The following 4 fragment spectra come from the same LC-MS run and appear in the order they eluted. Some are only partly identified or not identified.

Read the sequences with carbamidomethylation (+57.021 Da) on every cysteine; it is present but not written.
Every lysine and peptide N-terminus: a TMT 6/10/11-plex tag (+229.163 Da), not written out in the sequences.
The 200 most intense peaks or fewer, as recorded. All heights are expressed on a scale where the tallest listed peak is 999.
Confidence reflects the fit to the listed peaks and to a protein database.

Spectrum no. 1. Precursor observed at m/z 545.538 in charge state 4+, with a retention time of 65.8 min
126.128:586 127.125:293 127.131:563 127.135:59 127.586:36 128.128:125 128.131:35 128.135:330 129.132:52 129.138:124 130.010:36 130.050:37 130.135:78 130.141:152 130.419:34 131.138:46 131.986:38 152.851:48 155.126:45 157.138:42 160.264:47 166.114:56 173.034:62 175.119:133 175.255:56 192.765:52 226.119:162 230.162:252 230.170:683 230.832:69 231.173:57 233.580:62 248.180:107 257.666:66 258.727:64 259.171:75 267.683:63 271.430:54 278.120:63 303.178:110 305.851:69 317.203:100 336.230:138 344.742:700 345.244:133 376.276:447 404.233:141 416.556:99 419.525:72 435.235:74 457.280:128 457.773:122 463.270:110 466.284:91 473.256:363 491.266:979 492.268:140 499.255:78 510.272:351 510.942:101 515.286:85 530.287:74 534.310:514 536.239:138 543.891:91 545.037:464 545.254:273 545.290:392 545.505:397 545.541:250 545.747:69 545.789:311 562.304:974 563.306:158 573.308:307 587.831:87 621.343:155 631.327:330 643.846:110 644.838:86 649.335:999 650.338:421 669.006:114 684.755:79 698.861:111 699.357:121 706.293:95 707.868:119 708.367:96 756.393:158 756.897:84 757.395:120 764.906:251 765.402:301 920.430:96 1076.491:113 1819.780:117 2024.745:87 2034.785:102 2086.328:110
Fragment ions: 649.335 [b5+]; 491.266 [b3+]; 562.304 [b4+]; 344.742 [y3++]; 230.170 [whole tag]; 126.128 [tag reporter]; 127.131 [tag reporter]; 534.310 [a4+]; 545.037 [prec++++]; 376.276 [y1+]; 650.338 [b5+ M+1]; 545.290 [prec++++ M+1]; 473.256 [b3-H2O+]; 510.272 [y10+++]; 128.135 [tag reporter]; 631.327 [b5-H2O+]; 545.789 [prec++++ M+3]; 765.402 [y10++ M+1]; 127.125 [tag reporter]; 230.162 [y3+++]; 764.906 [y10++]; 545.541 [prec++++ M+2]; 226.119 [internal PQ]; 563.306 [b4+ M+1]; 756.393 [y10-NH3++]; 621.343 [a5+]; 130.141 [tag reporter]; 404.233 [b2+]; 492.268 [b3+ M+1]; 336.230 [y3-NH3++]; 345.244 [y3++ M+1]; 457.280 [y5-H2O++]; 128.128 [tag reporter]; 129.138 [tag reporter]; 457.773 [y5-NH3++]; 757.395 [y10-NH3++ M+2]; 707.868 [y9-NH3++]; 463.270 [a3+]; 317.203 [b1+]; 708.367 [y9-NH3++ M+1]; 466.284 [y5++]; 587.831 [y7++]; 515.286 [y6-NH3++]; 756.897 [y10-NH3++ M+1]; 130.135 [tag reporter]; 435.235 [y8+++]; 127.135 [tag reporter]; 231.173 [whole tag M+1]; 129.132 [tag reporter]; 131.138 [tag reporter]; 128.131 [tag reporter]
Candidate: SSSASPQEQDQDRRK isolated at M+2, probability 99%
Cleavages seen: 10 of 14
Order taken from the database: P6-Q7, Q9-D10, Q11-D12

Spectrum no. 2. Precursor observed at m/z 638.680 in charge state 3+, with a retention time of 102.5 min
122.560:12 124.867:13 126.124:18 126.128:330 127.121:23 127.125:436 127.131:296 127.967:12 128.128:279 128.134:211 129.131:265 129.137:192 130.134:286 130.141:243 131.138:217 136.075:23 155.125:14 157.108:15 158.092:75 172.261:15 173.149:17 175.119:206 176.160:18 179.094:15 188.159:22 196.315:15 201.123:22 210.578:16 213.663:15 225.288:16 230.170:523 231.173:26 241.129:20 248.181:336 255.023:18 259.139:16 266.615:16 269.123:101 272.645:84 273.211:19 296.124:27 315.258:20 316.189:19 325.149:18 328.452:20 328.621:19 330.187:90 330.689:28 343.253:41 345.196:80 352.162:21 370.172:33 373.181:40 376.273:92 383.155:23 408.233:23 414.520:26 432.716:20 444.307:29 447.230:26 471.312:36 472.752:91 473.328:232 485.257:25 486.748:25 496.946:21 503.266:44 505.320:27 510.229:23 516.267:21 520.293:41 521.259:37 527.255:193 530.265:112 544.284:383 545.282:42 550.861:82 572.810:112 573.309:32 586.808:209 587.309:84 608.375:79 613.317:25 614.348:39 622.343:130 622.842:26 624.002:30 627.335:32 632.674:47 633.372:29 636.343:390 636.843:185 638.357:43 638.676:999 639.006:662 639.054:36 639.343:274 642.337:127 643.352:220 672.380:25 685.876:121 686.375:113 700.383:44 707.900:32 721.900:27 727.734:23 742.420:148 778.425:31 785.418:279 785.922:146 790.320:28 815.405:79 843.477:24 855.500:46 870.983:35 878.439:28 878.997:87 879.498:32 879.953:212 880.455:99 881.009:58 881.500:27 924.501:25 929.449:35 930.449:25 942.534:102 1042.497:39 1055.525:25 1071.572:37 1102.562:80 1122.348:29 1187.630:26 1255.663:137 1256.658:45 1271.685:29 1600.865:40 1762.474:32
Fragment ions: 638.676 [prec+++]; 639.006 [prec+++ M+1]; 230.170 [whole tag]; 127.125 [tag reporter]; 636.343 [b10++]; 544.284 [y5+]; 126.128 [tag reporter]; 127.131 [tag reporter]; 130.134 [tag reporter]; 785.418 [y15++]; 128.128 [tag reporter]; 639.343 [prec+++ M+2]; 129.131 [tag reporter]; 130.141 [tag reporter]; 643.352 [y6+]; 131.138 [tag reporter]; 128.134 [tag reporter]; 586.808 [b9++]; 175.119 [y1+]; 527.255 [y5-NH3+]; 129.137 [tag reporter]; 636.843 [b10++ M+1]; 742.420 [y7+]; 785.922 [y15++ M+1]; 1255.663 [y12+]; 642.337 [b4-NH3+]; 685.876 [b11++]; 686.375 [b11++ M+1]; 530.265 [b8++]; 942.534 [y9+]; 269.123 [internal PGN]; 330.187 [b4++]; 272.645 [y5++]; 587.309 [b9++ M+1]; 345.196 [b1+]; 158.092 [y1-NH3+]; 632.674 [prec-H2O+++]; 855.500 [y8+]; 1256.658 [y12+ M+1]; 503.266 [b3+]; 545.282 [y5+ M+1]; 373.181 [y3-NH3+]; 1042.497 [b8-NH3+]; 1071.572 [y10+]; 521.259 [b8-H2O++]; 370.172 [internal PGNT]; 627.335 [b10-H2O++]; 1271.685 [b10+]; 330.689 [b4++ M+1]; 447.230 [y4+]; 231.173 [whole tag M+1]; 485.257 [b3-H2O+]; 613.317 [internal PSESIV]; 486.748 [b7++]; 127.121 [tag reporter]; 201.123 [internal SI]; 126.124 [tag reporter]; 259.139 [y2-NH3+]; 157.108 [y1-H2O+]
Candidate: DGTRPSESIVVPGNTR, probability 99%
Cleavages seen: 11 of 15
Order taken from the database: G2-T3, P5-S6, G13-T15

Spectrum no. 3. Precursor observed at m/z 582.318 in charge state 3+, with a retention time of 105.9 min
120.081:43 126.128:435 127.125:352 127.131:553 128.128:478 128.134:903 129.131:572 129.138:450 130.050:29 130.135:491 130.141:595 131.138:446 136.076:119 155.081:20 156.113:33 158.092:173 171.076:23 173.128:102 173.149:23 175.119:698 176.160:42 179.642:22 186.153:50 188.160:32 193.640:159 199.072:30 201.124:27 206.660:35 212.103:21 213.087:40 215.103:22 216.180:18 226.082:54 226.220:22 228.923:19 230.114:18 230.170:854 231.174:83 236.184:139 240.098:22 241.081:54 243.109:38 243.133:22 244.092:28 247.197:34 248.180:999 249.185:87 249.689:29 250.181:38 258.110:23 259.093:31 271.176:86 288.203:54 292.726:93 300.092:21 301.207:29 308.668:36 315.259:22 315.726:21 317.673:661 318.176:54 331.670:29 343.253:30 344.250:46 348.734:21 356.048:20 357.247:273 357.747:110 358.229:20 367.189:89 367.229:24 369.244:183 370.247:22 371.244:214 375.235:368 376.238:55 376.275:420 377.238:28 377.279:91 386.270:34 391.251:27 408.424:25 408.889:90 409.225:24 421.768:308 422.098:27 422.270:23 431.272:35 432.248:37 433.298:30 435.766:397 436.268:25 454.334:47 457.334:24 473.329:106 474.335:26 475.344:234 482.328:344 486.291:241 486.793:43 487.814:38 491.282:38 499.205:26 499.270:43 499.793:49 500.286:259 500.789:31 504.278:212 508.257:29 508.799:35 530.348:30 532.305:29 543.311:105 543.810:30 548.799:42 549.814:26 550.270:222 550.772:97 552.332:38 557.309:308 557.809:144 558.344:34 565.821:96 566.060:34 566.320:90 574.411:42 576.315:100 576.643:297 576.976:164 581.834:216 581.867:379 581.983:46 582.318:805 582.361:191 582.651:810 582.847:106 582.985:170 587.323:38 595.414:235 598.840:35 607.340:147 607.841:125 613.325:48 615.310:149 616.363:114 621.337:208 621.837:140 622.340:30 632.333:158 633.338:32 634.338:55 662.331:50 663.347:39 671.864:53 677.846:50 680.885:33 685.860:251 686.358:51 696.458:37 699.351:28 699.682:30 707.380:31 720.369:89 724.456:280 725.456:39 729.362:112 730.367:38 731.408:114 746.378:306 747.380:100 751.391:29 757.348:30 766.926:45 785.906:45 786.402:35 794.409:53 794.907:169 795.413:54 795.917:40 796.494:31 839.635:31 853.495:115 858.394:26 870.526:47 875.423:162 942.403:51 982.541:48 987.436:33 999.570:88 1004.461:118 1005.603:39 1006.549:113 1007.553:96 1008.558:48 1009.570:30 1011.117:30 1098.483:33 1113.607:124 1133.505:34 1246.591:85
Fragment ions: 128.134 [tag reporter]; 230.170 [whole tag]; 582.651 [prec+++ M+1]; 582.318 [prec+++]; 175.119 [y1+]; 130.141 [tag reporter]; 129.131 [tag reporter]; 127.131 [tag reporter]; 130.135 [tag reporter]; 128.128 [tag reporter]; 129.138 [tag reporter]; 131.138 [tag reporter]; 126.128 [tag reporter]; 435.766 [b5++]; 375.235 [y3+]; 127.125 [tag reporter]; 482.328 [b2-NH3+]; 557.309 [b7++]; 746.378 [y6+]; 576.643 [prec-NH3+++]; 724.456 [b4-NH3+]; 500.286 [b6++]; 685.860 [b9++]; 595.414 [b3-NH3+]; 371.244 [b4++]; 504.278 [y4+]; 621.337 [b8++]; 158.092 [y1-NH3+]; 582.985 [prec+++ M+2]; 576.976 [prec-NH3+++ M+1]; 875.423 [y7+]; 193.640 [b1++]; 632.333 [y5+]; 615.310 [y5-NH3+]; 557.809 [b7++ M+1]; 621.837 [b8++ M+1]; 1113.607 [b7+]; 1004.461 [y8+]; 853.495 [b5-NH3+]; 173.128 [internal SL-CO]; 576.315 [prec-H2O+++]; 747.380 [y6+ M+1]; 720.369 [b10-H2O++]; 999.570 [b6+]; 271.176 [y2-NH3+]; 1246.591 [y10+]; 231.174 [whole tag M+1]; 376.238 [y3+ M+1]; 241.081 [internal EE-H2O]; 226.082 [internal EN-H2O]; 288.203 [y2+]; 686.358 [b9++ M+1]; 982.541 [b6-NH3+]; 870.526 [b5+]; 548.799 [b7-NH3++]; 725.456 [b4-NH3+ M+1]; 243.109 [internal NQ]; 491.282 [b6-H2O++]; 250.181 [b2++]; 1133.505 [y9+]; 386.270 [b1+]; 987.436 [y8-NH3+]; 633.338 [y5+ M+1]; 259.093 [internal EE]; 500.789 [b6++ M+1]; 622.340 [b8++ M+2]; 377.238 [y3+ M+2]; 244.092 [internal EN]; 201.124 [internal SL]; 858.394 [y7-NH3+]; 436.268 [b5++ M+1]; 258.110 [internal QE]; 243.133 [internal LE]; 240.098 [internal QE-H2O]; 230.114 [internal QE-CO]
Candidate: RLLEEENQESLR, probability 99%
Cleavages seen: 11 of 11
Order taken from the database: none

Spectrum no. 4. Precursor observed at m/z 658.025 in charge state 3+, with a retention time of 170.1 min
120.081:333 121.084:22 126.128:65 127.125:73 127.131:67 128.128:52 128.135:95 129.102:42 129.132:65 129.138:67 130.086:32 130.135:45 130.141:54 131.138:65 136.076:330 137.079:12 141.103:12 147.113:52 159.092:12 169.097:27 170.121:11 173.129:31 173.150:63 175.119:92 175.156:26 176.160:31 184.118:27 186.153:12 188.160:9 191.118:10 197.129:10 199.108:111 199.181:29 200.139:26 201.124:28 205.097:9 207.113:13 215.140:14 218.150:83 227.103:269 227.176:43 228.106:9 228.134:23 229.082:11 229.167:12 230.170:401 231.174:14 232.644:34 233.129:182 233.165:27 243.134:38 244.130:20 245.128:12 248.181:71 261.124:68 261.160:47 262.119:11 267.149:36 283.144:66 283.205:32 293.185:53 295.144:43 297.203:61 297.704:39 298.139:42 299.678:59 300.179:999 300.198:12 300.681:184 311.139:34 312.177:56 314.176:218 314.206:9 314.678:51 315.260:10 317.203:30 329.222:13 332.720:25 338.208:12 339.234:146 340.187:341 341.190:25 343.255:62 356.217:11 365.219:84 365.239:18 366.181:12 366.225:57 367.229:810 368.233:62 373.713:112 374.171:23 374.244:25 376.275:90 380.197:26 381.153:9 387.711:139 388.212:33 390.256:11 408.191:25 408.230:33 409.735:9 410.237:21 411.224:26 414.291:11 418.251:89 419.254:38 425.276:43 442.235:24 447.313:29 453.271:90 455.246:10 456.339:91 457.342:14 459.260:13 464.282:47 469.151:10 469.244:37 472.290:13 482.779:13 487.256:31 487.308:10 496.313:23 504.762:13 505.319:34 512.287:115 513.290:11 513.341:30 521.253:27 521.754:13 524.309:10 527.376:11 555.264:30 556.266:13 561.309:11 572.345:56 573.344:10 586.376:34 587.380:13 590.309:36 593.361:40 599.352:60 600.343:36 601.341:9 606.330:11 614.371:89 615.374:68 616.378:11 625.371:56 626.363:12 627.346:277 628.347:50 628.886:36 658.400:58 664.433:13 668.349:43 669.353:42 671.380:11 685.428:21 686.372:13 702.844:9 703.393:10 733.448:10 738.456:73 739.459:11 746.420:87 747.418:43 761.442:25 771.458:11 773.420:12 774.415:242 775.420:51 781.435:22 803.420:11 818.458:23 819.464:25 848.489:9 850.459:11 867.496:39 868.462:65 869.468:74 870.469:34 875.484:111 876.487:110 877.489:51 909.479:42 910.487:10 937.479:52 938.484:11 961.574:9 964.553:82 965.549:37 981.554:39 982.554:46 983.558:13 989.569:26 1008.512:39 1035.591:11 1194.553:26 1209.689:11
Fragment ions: 230.170 [whole tag]; 120.081 [imm(F)]; 128.135 [tag reporter]; 175.119 [y1+]; 456.339 [b2+]; 127.125 [tag reporter]; 129.138 [tag reporter]; 127.131 [tag reporter]; 129.132 [tag reporter]; 131.138 [tag reporter]; 126.128 [tag reporter]; 343.255 [b1+]; 297.203 [b3++]; 130.141 [tag reporter]; 128.128 [tag reporter]; 130.135 [tag reporter]; 297.704 [b3++ M+1]; 267.149 [y4++]; 590.309 [y5+]; 1194.553 [y11+]; 332.720 [b4++]; 121.084 [imm(F) M+1]; 457.342 [b2+ M+1]; 231.174 [whole tag M+1]; 686.372 [y6-NH3+]; 664.433 [b4+]; 850.459 [y7+]; 561.309 [b9++]; 315.260 [a1+]; 703.393 [y6+]
Candidate: LLHALGGDDFLGMLNR isolated at M+1, probability 25% / none of these, probability 75%

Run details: Taxon: Homo sapiens. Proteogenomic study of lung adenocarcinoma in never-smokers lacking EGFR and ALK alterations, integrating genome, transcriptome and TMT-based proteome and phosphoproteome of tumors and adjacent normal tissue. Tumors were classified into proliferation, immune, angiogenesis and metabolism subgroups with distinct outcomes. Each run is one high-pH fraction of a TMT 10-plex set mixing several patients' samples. Conditions of this sample: material: lung tissue; clinical group: never-smoker lung adenocarcinoma without EGFR or ALK alteration; extract: tryptic peptides, high-pH reversed-phase fraction, global proteome; fraction: 23. Protease: trypsin. Data were collected with HCD fragmentation on Q Exactive.